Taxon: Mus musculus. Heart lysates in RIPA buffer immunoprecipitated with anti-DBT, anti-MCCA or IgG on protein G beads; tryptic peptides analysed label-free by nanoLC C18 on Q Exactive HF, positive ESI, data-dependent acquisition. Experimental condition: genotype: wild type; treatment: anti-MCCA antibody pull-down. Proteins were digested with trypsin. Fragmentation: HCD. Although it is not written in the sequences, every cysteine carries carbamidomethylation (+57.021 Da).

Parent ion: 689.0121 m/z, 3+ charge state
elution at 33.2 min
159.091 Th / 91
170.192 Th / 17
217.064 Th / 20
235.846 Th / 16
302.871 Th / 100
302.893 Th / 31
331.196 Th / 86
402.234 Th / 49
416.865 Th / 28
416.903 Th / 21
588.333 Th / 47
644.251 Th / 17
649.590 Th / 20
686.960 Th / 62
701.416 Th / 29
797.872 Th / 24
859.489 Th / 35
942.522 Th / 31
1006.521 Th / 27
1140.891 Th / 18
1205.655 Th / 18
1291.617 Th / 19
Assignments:
- 159.091: immonium W
- 331.196: y3
- 402.234: y4
- 588.333: y6
- 701.416: y7
- 859.489: y9
- 942.522: y10-CH4SO
- 1006.521: y10
Top hit: DSWNSGIISVM[+15.9949]SALSVAPSK
Estimated confidence: fairly high
Modifications: oxidation on M11; Molecular formula: C89H145N23O31S; Calculated mass: 2064.0198 Da; Precursor error: -2.6 ppm; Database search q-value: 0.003